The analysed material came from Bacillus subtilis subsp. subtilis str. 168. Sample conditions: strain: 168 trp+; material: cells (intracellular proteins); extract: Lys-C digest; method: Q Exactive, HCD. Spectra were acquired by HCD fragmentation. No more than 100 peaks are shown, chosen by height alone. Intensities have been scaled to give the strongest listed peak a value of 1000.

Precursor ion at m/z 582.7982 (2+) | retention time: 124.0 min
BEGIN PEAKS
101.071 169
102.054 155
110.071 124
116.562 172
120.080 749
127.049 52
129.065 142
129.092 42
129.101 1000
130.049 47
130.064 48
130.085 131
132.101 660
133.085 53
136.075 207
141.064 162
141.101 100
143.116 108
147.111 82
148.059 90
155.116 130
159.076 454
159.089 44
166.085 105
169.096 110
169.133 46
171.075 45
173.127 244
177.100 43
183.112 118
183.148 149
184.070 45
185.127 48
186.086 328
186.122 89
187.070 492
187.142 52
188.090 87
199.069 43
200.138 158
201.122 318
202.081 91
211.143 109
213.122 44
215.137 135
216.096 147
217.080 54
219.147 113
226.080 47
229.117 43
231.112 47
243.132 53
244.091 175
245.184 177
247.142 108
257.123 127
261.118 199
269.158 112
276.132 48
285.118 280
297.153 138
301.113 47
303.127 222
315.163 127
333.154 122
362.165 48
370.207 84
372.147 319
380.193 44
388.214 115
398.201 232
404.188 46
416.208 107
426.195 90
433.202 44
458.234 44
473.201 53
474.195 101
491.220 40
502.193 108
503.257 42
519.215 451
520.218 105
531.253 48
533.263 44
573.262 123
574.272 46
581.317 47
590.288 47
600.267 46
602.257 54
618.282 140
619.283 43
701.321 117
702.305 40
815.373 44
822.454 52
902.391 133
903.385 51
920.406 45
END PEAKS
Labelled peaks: 132.10 is y1 +L | 245.18 is y2 +I | 187.07 is b2 +AD | 244.09 is b3 +G | 372.15 is b4 +Q | 519.22 is b5 +F | 618.28 is b6 +V | 920.41 is b10 | 226.08 is b3-H2O | 502.19 is b5-NH3 | 600.27 is b6-H2O | 701.32 is b7-H2O | 702.31 is b7-NH3 | 902.39 is b10-H2O | 159.08 is a2 | 216.10 is a3 | 491.22 is a5 | 590.29 is a6 | 184.07 is int GGS-H2O | 202.08 is int GGS | 301.11 is int DGQ | 303.13 is int TGGS | 315.16 is int VTGG | 333.15 is int GQF | 101.07 is imm(Q) | 120.08 is imm(F) | 520.22 is b5 iso1 | 619.28 is b6 iso1
Proposed peptide: ADGQFVTGGSIL (99%)
PTMs: none
Molecular formula: C51H81N13O18
Calculated monoisotopic mass: 1163.5823 Da
Matched intensity: 40%
Cleavages seen: 7 of 11
Protein match: Large ribosomal subunit protein bL27 (rpmA, P05657)
Residues: 34-45
Protein's organism: Bacillus subtilis
Neutral mass: 1163.582 Da
Cleavage: one end was not made by the enzyme